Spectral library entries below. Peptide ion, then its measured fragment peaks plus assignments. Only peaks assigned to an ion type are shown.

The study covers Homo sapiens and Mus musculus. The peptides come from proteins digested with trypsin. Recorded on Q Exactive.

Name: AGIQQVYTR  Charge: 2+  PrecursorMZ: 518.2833
<peaks>
72.081=11 "imm. V"
84.045=7 "imm. Q-NH3"
86.097=100 "imm. L/I"
101.071=11 "a_2"
129.066=3 "b_2"
136.076=7 "imm. Y"
143.118=15 "GI-CO internal"
171.113=6 "GI internal"
175.119=14 "y_1"
242.150=11 "b_3"
257.124=2 "QQ internal"
276.167=7 "y_2"
299.171=2 "GIQ internal"
370.208=3 "b_4"
388.706=15 "y_6-H2O++"
439.230=16 "y_3"
538.298=15 "y_4"
649.328=2 "y_5-NH3"
666.356=22 "y_5"
777.390=9 "y_6-NH3"
794.415=22 "y_6"
</peaks>
Certainty: 0.99

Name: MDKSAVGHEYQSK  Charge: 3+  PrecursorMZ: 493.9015
<peaks>
102.055=11 "imm. E"
104.053=40 "imm. M"
110.072=27 "imm. H"
129.102=100 "y_1-H2O"
130.086=15 "y_1-NH3"
131.082=7 "SA-CO internal"
136.076=84 "imm. Y"
147.113=24 "y_1"
159.077=8 "SA internal"
216.134=7 "y_2-H2O"
219.080=7 "a_2"
234.145=15 "y_2"
244.129=11 "DK internal"
247.075=8 "b_2"
396.187=11 "y_6++"
424.699=9 "y_7++"
450.222=8 "y_12+++"
474.234=8 "y_8++"
509.751=6 "y_9++"
525.264=10 "y_4"
553.268=26 "y_10++"
617.313=17 "y_11++"
654.311=17 "y_5"
674.830=24 "y_12++"
791.370=6 "y_6"
848.389=17 "y_7"
947.458=5 "y_8"
1105.530=7 "y_10"
</peaks>
Certainty: 0.99

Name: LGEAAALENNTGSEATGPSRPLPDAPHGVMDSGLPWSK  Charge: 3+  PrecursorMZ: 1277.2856
<peaks>
284.138=11 "PW internal"
300.155=24 "b_3"
329.145=20 "GEAA internal"
371.195=22 "b_4"
397.209=22 "LPDA internal"
414.234=15 "a_5"
442.230=24 "b_5"
485.272=20 "a_6"
495.255=14 "b_6-H2O"
513.266=54 "b_6"
517.277=100 "y_4"
598.355=11 "a_7"
626.350=21 "b_7"
657.321=11 "y_12++"
741.363=20 "y_14++"
755.393=14 "b_8"
774.415=46 "y_7"
1020.491=11 "y_9"
1151.079=19 "y_22++"
1151.576=34 "y_22++ isotope"
1176.573=18 "y_11"
1201.601=22 "y_23++"
1228.596=13 "b_13"
1237.124=14 "y_24++"
1271.618=40 "prec-NH3+++"
1345.150=14 "y_26++"
1373.681=21 "y_27++"
1410.694=13 "y_13"
1424.196=20 "y_28++"
1481.224=15 "y_29++"
1481.719=64 "y_14"
1529.221=23 "y_30-H2O++"
1538.240=44 "y_30++"
1594.259=22 "y_31-NH3++"
1602.763=51 "y_31++"
1650.793=14 "y_32-NH3++"
1657.301=18 "b_34++"
1659.301=52 "y_32++"
1694.817=29 "y_33++"
</peaks>
Certainty: 0.99